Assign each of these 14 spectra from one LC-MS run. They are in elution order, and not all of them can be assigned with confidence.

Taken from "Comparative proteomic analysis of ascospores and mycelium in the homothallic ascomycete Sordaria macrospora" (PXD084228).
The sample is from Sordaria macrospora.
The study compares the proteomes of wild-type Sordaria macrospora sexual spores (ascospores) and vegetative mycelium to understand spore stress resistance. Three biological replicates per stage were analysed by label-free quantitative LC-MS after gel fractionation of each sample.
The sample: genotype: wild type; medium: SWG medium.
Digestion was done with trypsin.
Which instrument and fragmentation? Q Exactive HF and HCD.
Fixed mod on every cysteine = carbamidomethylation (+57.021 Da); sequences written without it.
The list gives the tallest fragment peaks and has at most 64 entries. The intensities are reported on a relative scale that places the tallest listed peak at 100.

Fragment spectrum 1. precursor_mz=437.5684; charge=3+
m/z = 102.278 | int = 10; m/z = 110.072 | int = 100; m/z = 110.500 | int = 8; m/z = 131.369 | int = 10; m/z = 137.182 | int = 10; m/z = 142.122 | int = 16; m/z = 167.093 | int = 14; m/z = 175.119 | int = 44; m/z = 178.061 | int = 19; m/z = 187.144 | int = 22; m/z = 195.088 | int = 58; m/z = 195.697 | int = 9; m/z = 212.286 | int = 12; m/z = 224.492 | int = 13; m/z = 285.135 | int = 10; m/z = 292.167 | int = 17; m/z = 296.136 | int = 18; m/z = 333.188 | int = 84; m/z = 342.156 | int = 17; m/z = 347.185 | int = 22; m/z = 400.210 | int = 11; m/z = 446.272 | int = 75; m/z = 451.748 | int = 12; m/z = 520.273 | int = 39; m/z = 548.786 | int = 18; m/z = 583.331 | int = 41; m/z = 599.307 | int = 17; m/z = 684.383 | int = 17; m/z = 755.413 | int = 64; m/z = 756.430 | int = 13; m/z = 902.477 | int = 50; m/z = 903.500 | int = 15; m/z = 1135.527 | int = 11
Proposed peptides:
1) LTGHFATHISAR (confidence 0.99)
Modifications: none; Chemical formula: C58H91N19O16; Explained intensity: 83%; Order not shown by the fragments: S10-A11
Explained peaks:
175.119	y1 +R
333.188	y3 +SA
446.272	y4 +I
583.331	y5 +H
292.167	y5²⁺
684.383	y6 +T
755.413	y7 +A
902.477	y8 +F
451.748	y8²⁺
520.273	y9²⁺ +H
347.185	y9³⁺
548.786	y10²⁺ +G
599.307	y11²⁺ +T
187.144	a2
167.093	int GH-CO
195.088	int GH
285.135	int HF
296.136	int TGH
342.156	int GHF
110.072	immonium H

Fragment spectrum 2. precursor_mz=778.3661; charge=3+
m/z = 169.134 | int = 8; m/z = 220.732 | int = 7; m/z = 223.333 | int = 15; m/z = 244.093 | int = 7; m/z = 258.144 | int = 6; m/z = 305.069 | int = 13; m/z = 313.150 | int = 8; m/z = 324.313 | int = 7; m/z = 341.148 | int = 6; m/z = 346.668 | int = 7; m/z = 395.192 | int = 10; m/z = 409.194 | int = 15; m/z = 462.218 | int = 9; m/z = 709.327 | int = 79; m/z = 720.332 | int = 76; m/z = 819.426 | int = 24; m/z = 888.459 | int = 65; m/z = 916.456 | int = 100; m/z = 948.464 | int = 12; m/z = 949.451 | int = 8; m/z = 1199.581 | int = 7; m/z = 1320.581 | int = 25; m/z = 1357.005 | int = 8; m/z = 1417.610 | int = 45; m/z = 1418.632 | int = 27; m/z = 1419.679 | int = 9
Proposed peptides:
1) VDRDYAPVPGGEEEGTAKGEEK (confidence 0.90)
Modifications: none; Chemical formula: C98H153N27O39; Explained intensity: 70%; Order not shown by the fragments: V1-A6, G10-E13, G15-K18, G19-K22
Explained peaks:
462.218	y4
819.426	y8
948.464	y9 +E
1320.581	y13
709.327	y14²⁺ +P
720.332	b6
409.194	b7²⁺ +P
916.456	b8 +V
258.144	y2-H2O
888.459	a8
244.093	int GGE
341.148	int PGGE

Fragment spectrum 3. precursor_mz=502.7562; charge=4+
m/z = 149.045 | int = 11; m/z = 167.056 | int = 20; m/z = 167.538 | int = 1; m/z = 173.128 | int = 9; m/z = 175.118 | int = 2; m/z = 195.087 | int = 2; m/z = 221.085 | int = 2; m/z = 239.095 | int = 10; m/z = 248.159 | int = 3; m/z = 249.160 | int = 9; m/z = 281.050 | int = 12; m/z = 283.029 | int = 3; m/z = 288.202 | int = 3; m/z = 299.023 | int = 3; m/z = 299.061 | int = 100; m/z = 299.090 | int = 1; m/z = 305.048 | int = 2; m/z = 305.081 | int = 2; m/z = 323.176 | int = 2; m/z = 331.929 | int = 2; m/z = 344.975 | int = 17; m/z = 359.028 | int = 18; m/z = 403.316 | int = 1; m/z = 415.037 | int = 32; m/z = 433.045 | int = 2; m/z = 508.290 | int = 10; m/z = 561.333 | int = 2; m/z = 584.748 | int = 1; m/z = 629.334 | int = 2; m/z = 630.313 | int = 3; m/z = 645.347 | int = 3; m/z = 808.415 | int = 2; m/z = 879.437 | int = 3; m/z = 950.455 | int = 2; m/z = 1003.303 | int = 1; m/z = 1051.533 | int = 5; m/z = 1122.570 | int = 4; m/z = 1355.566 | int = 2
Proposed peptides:
1) LYTVNTGHATAAYHGYIR (confidence 0.90)
Modifications: none; Chemical formula: C91H134N26O26; Explained intensity: 15%; Order not shown by the fragments: L1-G7, T10-A11, G15-Y16
Explained peaks:
175.118	y1 +R
288.202	y2 +I
508.290	y4 +GY
645.347	y5 +H
323.176	y5²⁺
808.415	y6 +Y
879.437	y7 +A
1051.533	y9 +TA
1122.570	y10 +A
630.313	y11²⁺ +H
249.160	a2

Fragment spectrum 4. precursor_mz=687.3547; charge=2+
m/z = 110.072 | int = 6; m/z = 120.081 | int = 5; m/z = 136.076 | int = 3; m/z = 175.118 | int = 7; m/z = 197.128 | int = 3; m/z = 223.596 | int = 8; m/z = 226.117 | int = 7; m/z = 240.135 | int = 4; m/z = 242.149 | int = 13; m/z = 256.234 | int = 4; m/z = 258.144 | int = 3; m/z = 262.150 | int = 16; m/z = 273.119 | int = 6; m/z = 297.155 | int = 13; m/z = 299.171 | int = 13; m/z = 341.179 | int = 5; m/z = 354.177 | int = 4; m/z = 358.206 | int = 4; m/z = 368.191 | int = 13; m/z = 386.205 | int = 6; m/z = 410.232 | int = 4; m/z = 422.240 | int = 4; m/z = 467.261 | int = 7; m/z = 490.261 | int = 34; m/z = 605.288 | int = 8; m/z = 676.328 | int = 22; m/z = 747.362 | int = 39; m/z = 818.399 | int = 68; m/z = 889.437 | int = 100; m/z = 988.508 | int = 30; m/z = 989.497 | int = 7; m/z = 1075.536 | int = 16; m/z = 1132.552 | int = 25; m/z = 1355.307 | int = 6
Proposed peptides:
1) GALGSVAAAADVESR (confidence 0.99)
Modifications: none; Chemical formula: C56H96N18O22; Explained intensity: 83%; Order not shown by the fragments: G1-L3, V12-E13
Explained peaks:
175.118	y1 +R
262.150	y2 +S
490.261	y4 +VE
605.288	y5 +D
676.328	y6 +A
747.362	y7 +A
818.399	y8 +A
889.437	y9 +A
988.508	y10 +V
1075.536	y11 +S
1132.552	y12 +G
242.149	b3 +GAL
299.171	b4 +G
386.205	b5 +S
368.191	b5-H2O
467.261	b6-H2O
358.206	a5
240.135	int LGS-H2O
258.144	int LGS

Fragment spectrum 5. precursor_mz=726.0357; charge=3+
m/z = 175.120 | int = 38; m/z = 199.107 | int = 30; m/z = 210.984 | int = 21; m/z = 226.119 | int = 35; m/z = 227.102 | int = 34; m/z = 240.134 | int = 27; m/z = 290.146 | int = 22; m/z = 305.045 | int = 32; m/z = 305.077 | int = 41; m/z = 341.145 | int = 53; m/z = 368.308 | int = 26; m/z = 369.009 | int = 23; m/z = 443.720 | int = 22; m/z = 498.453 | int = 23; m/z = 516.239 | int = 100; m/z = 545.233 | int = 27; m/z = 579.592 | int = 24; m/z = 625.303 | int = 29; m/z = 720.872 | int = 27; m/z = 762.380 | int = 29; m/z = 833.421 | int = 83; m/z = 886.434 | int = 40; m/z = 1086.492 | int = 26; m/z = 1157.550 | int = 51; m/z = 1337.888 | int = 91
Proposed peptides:
1) IGPENPQALVAAEGNAKPEDR (confidence 0.90)
Modifications: none; Chemical formula: C92H150N28O33; Explained intensity: 56%; Order not shown by the fragments: I1-N5, P6-Q7, A8-V10, A11-E13, G14-K17, P18-E19
Explained peaks:
175.120	y1 +R
290.146	y2 +D
516.239	y4 +PE
886.434	y8
443.720	y8²⁺
1157.550	y11 +AAE
720.872	y14²⁺ +ALV
833.421	y16²⁺ +PQ
199.107	int PE-CO
226.119	int PQ
227.102	int PE
341.145	int PEN

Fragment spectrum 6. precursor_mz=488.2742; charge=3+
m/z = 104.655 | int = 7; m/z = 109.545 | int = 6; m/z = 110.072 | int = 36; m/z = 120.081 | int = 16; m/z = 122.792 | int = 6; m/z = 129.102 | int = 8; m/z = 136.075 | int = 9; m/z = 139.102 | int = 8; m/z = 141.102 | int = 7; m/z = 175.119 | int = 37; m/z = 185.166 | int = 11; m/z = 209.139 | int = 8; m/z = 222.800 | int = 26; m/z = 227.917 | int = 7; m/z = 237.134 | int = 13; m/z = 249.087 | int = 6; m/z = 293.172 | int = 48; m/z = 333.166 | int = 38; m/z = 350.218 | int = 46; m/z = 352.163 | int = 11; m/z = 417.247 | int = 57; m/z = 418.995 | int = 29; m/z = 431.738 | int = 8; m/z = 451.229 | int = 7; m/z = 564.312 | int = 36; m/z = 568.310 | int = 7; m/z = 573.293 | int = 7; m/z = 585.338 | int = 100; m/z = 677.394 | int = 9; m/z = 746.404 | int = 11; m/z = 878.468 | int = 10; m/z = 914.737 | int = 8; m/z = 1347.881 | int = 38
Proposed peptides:
1) IVHVDLSNPALER (confidence 0.99)
Modifications: none; Chemical formula: C64H107N19O20; Explained intensity: 64%; Order not shown by the fragments: I1-H3, V4-D5, S7-N8, P9-A10, L11-E12
Explained peaks:
175.119	y1 +R
417.247	y3 +LE
585.338	y5 +PA
293.172	y5²⁺
350.218	b3 +IVH
564.312	b5 +VD
677.394	b6 +L
878.468	b8 +SN
568.310	y5-NH3
185.166	a2
209.139	int VH-CO
237.134	int VH
352.163	int HVD
451.229	int VHVD
110.072	immonium H

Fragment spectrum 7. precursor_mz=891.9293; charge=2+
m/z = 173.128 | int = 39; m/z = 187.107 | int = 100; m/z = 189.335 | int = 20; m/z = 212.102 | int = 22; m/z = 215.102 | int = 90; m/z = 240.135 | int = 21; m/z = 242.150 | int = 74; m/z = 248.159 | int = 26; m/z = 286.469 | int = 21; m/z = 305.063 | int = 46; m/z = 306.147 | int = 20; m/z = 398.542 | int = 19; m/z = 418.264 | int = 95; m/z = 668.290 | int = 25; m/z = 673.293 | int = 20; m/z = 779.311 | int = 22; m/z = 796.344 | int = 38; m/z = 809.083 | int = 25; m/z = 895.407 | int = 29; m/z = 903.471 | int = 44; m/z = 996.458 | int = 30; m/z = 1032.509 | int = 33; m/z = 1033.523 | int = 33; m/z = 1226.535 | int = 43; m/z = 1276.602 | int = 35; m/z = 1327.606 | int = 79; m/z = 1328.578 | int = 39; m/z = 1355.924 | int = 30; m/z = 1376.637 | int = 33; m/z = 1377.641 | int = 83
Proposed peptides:
1) DVLQTTETVQEDNYK (confidence 0.90)
Modifications: none; Chemical formula: C75H119N19O31; Explained intensity: 37%; Order not shown by the fragments: D1-V2, L3-Q4, T6-E7, E11-K15
Explained peaks:
668.290	y5
796.344	y6 +Q
895.407	y7 +V
996.458	y8 +T
1226.535	y10 +TE
1327.606	y11 +T
215.102	b2 +DV
779.311	y6-NH3
187.107	a2

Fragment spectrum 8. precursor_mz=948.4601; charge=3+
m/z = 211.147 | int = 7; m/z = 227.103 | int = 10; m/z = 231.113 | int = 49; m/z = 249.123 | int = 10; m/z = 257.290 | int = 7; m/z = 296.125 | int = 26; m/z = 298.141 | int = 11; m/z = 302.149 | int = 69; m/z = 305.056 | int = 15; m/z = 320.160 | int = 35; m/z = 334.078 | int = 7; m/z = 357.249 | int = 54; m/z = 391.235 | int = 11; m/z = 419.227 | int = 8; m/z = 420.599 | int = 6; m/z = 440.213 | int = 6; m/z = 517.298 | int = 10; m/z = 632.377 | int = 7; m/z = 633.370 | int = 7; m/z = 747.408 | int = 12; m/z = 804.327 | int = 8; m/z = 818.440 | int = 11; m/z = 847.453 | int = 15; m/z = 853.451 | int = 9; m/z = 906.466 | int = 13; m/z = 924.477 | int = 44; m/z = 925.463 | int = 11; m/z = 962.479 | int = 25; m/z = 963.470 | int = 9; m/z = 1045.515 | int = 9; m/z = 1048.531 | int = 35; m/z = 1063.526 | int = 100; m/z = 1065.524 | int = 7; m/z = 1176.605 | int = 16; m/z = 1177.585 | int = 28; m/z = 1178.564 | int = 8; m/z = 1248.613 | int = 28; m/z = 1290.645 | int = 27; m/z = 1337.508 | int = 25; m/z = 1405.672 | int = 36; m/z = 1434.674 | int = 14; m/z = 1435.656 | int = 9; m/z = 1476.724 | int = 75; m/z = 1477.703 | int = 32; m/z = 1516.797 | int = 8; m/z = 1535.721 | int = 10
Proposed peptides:
1) ELNKPAEAAPESATGEAETEADFQPLK (confidence 0.90)
Modifications: none; Chemical formula: C122H191N31O47; Explained intensity: 25%; Order not shown by the fragments: E1-A9, P10-A13, G15-E16, A17-E18, T19-E20, F23-Q24, P25-K27
Explained peaks:
357.249	y3 +PLK
632.377	y5 +FQ
747.408	y6 +D
818.440	y7 +A
1048.531	y9 +TE
1248.613	y11 +AE
1434.674	y13 +GE
1535.721	y14 +T
924.477	b9
906.466	b9-H2O
298.141	int PAE
440.213	int PAEAA

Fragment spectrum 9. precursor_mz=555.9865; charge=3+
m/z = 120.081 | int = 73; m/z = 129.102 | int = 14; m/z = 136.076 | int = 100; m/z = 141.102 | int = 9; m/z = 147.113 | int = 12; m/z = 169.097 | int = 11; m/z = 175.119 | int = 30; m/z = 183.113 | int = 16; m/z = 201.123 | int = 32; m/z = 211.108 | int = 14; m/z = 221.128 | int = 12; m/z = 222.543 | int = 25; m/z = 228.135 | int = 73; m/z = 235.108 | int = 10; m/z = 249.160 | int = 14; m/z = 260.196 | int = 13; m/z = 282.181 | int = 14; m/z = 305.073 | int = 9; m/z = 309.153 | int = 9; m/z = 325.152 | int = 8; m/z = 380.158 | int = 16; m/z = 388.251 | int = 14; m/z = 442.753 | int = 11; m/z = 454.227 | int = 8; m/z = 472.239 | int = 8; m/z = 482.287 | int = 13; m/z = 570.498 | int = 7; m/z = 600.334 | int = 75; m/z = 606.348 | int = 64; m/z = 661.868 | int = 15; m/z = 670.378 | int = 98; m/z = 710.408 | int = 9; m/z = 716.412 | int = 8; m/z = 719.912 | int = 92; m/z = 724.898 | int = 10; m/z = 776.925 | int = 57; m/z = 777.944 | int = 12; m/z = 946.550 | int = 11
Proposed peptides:
1) LNVQTFPRPPLVER (confidence 0.99)
Modifications: none; Chemical formula: C76H124N22O20; Explained intensity: 53%; Order not shown by the fragments: T5-F6, P7-E13
Explained peaks:
175.119	y1 +R
482.287	y8²⁺
606.348	y10²⁺ +TF
670.378	y11²⁺ +Q
719.912	y12²⁺ +V
776.925	y13²⁺ +N
228.135	b2 +LN
946.550	y8-NH3
661.868	y11-NH3²⁺
211.108	b2-NH3
120.081	immonium F

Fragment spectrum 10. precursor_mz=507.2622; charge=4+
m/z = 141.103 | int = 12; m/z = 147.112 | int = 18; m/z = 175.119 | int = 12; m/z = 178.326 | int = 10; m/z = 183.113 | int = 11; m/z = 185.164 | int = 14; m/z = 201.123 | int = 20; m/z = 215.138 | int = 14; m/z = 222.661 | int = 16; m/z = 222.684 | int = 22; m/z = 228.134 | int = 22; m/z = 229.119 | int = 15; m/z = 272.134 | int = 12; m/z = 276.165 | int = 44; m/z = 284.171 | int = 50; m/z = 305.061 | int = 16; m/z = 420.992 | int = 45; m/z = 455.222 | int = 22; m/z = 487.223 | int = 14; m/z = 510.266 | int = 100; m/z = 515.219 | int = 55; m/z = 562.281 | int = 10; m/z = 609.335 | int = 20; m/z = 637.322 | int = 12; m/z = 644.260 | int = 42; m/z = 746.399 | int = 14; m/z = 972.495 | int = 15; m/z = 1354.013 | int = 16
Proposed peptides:
1) DRNEEPTLVSYIVPEHK (confidence 0.90)
Modifications: none; Chemical formula: C89H140N24O30; Explained intensity: 48%; Order not shown by the fragments: D1-R2, N3-E4, P6-I12, P14-E15
Explained peaks:
147.112	y1 +K
284.171	y2 +H
510.266	y4 +PE
609.335	y5 +V
272.134	b2 +DR
515.219	b4 +NE
644.260	b5 +E
487.223	a4
215.138	int TL

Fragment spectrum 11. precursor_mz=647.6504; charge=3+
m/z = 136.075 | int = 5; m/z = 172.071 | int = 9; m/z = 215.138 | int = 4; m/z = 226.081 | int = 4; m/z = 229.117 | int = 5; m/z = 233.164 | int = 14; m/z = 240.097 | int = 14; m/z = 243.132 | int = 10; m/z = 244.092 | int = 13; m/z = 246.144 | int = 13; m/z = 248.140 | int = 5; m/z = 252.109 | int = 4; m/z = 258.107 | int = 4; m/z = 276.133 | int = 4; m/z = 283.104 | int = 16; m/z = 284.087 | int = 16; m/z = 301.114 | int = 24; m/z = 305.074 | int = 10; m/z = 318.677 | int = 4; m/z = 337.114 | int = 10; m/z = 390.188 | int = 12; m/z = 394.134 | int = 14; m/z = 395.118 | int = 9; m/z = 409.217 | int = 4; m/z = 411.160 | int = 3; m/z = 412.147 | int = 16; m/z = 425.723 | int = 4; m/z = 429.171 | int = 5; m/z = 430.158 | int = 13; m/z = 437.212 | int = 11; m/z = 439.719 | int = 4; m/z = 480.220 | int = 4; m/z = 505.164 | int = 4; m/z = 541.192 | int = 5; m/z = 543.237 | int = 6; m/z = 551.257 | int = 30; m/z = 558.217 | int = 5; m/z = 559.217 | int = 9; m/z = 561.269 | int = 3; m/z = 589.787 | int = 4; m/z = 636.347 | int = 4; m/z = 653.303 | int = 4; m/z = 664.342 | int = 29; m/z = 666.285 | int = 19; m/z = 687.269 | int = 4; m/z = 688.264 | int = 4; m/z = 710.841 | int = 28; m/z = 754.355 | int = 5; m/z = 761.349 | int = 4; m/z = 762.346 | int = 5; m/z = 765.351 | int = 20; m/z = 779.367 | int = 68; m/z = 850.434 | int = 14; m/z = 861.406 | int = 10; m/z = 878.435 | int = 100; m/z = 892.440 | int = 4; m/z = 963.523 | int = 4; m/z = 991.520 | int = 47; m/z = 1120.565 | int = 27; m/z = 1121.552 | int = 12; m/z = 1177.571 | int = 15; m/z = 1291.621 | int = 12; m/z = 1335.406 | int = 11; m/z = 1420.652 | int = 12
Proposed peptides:
1) DTIMFRNQGAQVYRNGA (confidence 0.35)
Explained peaks:
1177.571	y11
878.435	b7
439.719	b7²⁺
244.092	y3-NH3
861.406	b7-NH3
754.355	b13-NH3²⁺
136.075	immonium Y

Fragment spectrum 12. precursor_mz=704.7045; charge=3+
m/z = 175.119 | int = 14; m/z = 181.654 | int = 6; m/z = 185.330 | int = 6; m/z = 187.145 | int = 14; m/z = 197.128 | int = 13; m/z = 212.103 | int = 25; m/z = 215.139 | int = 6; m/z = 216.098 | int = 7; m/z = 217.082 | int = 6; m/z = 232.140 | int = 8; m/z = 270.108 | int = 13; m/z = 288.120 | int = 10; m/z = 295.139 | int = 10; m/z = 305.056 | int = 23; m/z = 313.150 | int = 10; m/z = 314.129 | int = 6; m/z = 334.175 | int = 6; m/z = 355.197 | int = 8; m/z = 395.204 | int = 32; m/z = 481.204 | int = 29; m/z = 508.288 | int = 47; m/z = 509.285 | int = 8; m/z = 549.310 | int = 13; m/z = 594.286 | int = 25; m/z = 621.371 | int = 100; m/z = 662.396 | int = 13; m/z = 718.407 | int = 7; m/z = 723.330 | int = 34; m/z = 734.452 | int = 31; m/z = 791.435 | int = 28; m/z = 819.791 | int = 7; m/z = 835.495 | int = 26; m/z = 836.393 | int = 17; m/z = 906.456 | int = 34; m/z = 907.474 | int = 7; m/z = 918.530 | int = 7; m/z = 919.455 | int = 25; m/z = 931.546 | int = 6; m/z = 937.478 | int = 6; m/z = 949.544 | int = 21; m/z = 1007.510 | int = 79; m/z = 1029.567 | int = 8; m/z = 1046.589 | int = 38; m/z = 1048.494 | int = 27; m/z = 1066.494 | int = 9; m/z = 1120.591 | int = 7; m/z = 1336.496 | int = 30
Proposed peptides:
1) EDVHIELTEPNTLLIYGR (confidence 0.99)
Modifications: none; Chemical formula: C94H150N24O31; Explained intensity: 63%; Order not shown by the fragments: E1-H4, L7-E9
Explained peaks:
175.119	y1 +R
232.140	y2 +G
395.204	y3 +Y
508.288	y4 +I
621.371	y5 +L
734.452	y6 +L
835.495	y7 +T
949.544	y8 +N
1046.589	y9 +P
481.204	b4
594.286	b5 +I
723.330	b6 +E
1066.494	b9 +LTE
1029.567	y9-NH3
919.455	b8-H2O
1048.494	b9-H2O
217.082	a2
187.145	int LT-CO
197.128	int LT-H2O
212.103	int PN
215.139	int LT
216.098	int NT
295.139	int PNT-H2O
313.150	int PNT
334.175	int IYG

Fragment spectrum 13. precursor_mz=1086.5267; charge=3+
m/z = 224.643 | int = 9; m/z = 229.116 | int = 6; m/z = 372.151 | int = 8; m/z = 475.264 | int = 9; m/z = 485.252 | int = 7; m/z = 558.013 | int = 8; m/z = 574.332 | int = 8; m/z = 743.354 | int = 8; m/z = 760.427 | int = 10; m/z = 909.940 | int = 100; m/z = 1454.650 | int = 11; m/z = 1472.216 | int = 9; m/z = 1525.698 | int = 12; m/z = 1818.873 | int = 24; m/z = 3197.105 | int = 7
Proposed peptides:
1) DQQIYGAGSTSIFAPPVAEDESSFSVVSNVR (confidence 0.60)
Explained peaks:
475.264	y4
574.332	y5 +V
760.427	y7 +SV
1454.650	y13
1525.698	y14 +A
1818.873	y17 +PPV
909.940	y17²⁺
372.151	b3 +DQQ

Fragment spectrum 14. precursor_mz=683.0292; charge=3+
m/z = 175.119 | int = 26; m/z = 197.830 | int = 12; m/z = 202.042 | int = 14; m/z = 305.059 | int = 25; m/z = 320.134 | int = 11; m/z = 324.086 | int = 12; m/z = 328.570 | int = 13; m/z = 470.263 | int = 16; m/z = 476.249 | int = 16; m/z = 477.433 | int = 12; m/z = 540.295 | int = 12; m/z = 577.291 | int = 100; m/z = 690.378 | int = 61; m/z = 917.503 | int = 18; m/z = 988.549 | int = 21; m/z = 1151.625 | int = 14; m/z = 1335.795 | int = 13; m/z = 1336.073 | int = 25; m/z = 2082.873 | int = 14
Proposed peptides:
1) ADLGLTPEVYANLLTSVDR (confidence 0.90)
Modifications: none; Chemical formula: C90H147N23O31; Explained intensity: 63%; Order not shown by the fragments: A1-L5, T6-V9, N12-L13, S16-D18
Explained peaks:
175.119	y1 +R
476.249	y4 +SVD
577.291	y5 +T
690.378	y6 +L
917.503	y8 +NL
988.549	y9 +A
1151.625	y10 +Y
470.263	b5